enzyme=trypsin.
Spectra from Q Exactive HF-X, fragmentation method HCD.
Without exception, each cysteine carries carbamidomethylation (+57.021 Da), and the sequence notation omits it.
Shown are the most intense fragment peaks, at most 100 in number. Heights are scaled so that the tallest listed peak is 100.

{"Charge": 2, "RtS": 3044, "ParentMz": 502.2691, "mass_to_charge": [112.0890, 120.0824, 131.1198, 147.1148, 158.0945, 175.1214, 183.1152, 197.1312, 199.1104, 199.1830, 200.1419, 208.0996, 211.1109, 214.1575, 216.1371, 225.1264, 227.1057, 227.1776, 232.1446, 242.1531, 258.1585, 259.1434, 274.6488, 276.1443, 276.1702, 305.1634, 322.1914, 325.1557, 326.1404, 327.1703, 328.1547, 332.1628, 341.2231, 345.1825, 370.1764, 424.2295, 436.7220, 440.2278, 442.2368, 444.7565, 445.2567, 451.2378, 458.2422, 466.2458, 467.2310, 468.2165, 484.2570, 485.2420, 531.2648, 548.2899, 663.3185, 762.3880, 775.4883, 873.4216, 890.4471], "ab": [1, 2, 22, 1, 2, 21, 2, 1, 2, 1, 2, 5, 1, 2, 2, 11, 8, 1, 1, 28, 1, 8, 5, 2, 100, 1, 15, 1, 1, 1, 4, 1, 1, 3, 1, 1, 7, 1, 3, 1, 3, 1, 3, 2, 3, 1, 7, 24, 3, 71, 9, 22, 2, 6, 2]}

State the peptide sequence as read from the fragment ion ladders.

In neutral form, the 2+ precursor at m/z 502.2691 has a mass of 1002.524 Da.

Series: y; read from: C-terminus; start: water plus a proton (19.018):
y1 175.1214: +156.1036 = R
y2 322.1914: +147.0700 = F
y3 451.2378: +129.0464 = E
y4 548.2899: +97.0521 = P
y5 663.3185: +115.0286 = D
y6 762.3880: +99.0695 = V
y7 890.4471: +128.0591 = Q
Spacing between the final y ion and MH+: 113.08 = L/I

b ladder from the N-terminus, baseline proton = 1.007:
b2 242.1531: +241.1458 = possibly L/I + Q (order not shown)
b3 341.2231: +99.0700 = V

The matched peptide reads LQVDPEFR and has a calculated mass of 1002.513 Da. The masses do not tell L from I, so that choice is not read from the ladders.

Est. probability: 0.99
Ion assignments: y4 at 548.2899 | b2 at 242.1531 | y6 at 762.3880 | y1 at 175.1214 | y2 at 322.1914 | b2-NH3 at 225.1264 | y5 at 663.3185 | int(PE) at 227.1057 | y7-H2O++ at 436.7220 | y7-NH3 at 873.4216 | y4++ at 274.6488 | y4-NH3 at 531.2648 | int(PE-CO) at 199.1104 | y7 at 890.4471 | y1-NH3 at 158.0945 | a2 at 214.1575 | Imm-F at 120.0824 | y2-NH3 at 305.1634 | Imm-R-NH3 at 112.0890 | b3 at 341.2231 | y5++ at 332.1628 | y3 at 451.2378